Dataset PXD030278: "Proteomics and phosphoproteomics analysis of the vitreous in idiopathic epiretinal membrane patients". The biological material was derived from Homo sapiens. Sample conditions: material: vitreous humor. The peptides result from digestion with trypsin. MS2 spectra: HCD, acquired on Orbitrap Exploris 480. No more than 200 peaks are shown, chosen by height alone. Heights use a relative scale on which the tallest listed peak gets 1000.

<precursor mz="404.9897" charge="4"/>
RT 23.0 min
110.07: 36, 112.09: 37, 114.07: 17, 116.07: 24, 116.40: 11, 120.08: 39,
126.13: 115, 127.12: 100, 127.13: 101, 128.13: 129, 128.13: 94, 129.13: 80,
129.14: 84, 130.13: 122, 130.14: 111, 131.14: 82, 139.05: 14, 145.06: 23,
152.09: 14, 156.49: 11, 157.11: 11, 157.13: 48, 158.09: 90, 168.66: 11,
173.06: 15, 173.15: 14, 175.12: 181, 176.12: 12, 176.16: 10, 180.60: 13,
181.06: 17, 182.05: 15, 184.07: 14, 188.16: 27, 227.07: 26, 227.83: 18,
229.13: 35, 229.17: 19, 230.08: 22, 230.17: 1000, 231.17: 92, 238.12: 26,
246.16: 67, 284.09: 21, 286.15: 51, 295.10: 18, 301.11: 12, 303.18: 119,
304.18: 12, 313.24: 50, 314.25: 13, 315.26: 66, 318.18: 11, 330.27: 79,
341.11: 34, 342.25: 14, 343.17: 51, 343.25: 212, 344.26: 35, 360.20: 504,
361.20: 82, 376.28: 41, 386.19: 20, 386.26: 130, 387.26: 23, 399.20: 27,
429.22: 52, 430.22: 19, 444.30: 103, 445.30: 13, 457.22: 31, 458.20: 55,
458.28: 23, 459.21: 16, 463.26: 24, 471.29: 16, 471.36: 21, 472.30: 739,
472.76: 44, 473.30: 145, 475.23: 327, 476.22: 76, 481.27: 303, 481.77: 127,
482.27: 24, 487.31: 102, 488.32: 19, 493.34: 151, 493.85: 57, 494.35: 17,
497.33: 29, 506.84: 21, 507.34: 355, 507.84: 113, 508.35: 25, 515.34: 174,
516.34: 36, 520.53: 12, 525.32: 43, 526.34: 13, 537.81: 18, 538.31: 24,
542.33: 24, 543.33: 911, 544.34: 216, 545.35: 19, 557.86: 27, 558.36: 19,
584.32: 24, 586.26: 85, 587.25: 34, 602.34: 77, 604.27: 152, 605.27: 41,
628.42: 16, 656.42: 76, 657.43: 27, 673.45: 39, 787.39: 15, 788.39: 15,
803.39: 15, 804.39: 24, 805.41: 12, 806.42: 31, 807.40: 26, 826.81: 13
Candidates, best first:
- (tmt)-LEALK(tmt)EN(deam)GGAR (confidence 99%)
Calculated monoisotopic mass: 1615.9299 Da
Protein: Apolipoprotein A-I (APOA1, P02647)
Protein positions: 202-212
Residues the ladder does not order: none
Interpreted peaks: 112.09 [immonium R-NH3] | 126.13 [tag reporter] | 127.12 [tag reporter] | 127.13 [tag reporter] | 128.13 [tag reporter] | 128.13 [tag reporter] | 129.13 [tag reporter] | 129.14 [tag reporter] | 130.13 [tag reporter] | 130.14 [tag reporter] | 131.14 [tag reporter] | 145.06 [internal N(deam)G-CO] | 152.09 [y3++] | 157.11 [y1-H2O] | 158.09 [y1-NH3] | 173.06 [internal N(deam)G] | 175.12 [y1] | 176.12 [y1 isotope] | 180.60 [y4++] | 229.13 [y2-NH3] | 230.08 [internal N(deam)GG] | 230.17 [tag ion] | 231.17 [tag ion isotope] | 238.12 [y5++] | 246.16 [y2] | 286.15 [y3-NH3] | 301.11 [internal N(deam)GGA] | 303.18 [y3] | 304.18 [y3 isotope] | 315.26 [a1] | 343.17 [y4-NH3] | 343.25 [b1] | 344.26 [b1 isotope] | 360.20 [y4] | 361.20 [y4 isotope] | 444.30 [a2] | 445.30 [a2 isotope] | 458.20 [y5-NH3] | 472.30 [b2] | 473.30 [b2 isotope] | 475.23 [y5] | 481.27 [y7++] | 481.77 [y7++ isotope] | 482.27 [y7++ 2nd isotope] | 487.31 [internal K(tmt)E] | 507.34 [b5++] | 507.84 [b5++ isotope] | 508.35 [b5++ 2nd isotope] | 515.34 [a3] | 516.34 [a3 isotope] | 525.32 [b3-H2O] | 537.81 [y8++] | 538.31 [y8++ isotope] | 543.33 [b3] | 544.34 [b3 isotope] | 584.32 [internal K(tmt)EN(deam)-H2O] | 586.26 [y6-H2O] | 602.34 [internal K(tmt)EN(deam)] | 604.27 [y6] | 605.27 [y6 isotope] | 628.42 [a4] | 656.42 [b4] | 657.43 [b4 isotope]